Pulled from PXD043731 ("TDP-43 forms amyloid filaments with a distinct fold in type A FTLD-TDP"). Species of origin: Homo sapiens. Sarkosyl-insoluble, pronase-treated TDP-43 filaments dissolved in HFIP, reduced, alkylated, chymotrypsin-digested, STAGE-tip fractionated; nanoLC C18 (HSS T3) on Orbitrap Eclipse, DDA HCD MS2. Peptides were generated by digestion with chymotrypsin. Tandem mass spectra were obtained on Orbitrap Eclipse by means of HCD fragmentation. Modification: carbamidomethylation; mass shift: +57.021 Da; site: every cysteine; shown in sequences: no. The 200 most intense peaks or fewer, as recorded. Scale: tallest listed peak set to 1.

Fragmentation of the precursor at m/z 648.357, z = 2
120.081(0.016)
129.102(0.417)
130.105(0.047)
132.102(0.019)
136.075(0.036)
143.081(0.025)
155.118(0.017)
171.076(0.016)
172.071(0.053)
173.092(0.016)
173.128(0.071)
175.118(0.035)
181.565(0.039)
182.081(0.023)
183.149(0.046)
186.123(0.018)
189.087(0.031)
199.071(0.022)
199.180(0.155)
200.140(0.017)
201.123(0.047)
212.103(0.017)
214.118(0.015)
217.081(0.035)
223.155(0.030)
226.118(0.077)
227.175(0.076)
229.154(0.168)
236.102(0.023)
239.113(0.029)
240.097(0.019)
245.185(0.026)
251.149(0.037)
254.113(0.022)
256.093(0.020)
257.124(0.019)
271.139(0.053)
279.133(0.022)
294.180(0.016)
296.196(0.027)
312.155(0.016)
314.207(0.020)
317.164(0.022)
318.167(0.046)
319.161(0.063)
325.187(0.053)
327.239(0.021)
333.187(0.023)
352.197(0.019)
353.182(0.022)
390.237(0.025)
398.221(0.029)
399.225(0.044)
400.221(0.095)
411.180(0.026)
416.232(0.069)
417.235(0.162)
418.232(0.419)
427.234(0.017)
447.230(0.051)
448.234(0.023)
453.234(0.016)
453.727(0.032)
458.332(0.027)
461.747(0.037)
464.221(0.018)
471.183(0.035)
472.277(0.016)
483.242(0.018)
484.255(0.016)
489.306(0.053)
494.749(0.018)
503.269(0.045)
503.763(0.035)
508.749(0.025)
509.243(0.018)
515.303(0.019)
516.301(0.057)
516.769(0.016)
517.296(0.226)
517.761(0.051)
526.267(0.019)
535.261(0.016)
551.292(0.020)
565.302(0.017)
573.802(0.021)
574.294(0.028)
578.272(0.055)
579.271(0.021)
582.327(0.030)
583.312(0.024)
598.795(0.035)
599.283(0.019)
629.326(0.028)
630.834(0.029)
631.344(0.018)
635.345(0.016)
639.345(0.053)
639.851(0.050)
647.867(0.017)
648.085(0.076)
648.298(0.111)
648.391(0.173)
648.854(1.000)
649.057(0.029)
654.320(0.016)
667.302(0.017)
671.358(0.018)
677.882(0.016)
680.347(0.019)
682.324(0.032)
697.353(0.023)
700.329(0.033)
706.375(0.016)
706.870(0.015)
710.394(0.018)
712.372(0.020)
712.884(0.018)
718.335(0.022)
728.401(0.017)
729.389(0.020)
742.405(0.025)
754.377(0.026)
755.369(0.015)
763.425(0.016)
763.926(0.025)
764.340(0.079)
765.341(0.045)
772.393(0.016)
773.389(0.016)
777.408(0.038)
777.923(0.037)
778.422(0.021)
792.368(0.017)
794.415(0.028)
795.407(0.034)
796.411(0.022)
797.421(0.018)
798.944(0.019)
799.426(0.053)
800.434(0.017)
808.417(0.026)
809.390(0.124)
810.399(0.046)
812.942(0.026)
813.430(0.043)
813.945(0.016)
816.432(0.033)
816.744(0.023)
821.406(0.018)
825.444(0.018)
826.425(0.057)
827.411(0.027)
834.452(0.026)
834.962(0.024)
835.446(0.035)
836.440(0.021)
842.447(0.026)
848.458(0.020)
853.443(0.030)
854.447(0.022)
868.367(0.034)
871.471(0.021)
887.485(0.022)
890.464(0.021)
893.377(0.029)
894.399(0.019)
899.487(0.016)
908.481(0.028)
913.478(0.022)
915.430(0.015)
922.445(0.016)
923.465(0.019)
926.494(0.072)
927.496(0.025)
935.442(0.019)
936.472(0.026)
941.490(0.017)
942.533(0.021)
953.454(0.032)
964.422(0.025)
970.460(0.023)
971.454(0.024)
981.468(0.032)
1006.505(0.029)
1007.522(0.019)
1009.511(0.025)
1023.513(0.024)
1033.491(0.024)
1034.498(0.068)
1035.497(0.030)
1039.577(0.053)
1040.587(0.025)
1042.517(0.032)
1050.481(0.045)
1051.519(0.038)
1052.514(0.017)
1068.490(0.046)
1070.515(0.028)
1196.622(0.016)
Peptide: QQIGRENPQLL
Confidence in the match: probable, 90%
Formula: C55H94N18O18 | Calculated mass: 1294.6993 Da
Fragment ions: y1 (132.102) | y2 (245.185) | y8 (926.494) | y9 (1039.577) | b2 (257.124) | b4 (427.234) | b6 (712.372) | b7 (826.425) | b8 (923.465) | b9 (1051.519) | b9^2 (526.267) | y2-18 (227.175) | y8-18 (908.481) | b2-18 (239.113) | b2-17 (240.097) | b3-18 (352.197) | b3-17 (353.182) | b7-18 (808.417) | b7-17 (809.390) | b8-18^2 (453.234) | b8-17^2 (453.727) | b9-18 (1033.491) | b9-17 (1034.498) | b9-17^2 (517.761) | b10-18^2 (573.802) | b10-17^2 (574.294) | prec-18^2 (639.345) | prec-18^2 iso1 (639.851) | b7-17 iso1 (810.399) | y8 iso1 (927.496) | b9-17 iso1 (1035.497) | y9 iso1 (1040.587) | b9 iso1 (1052.514)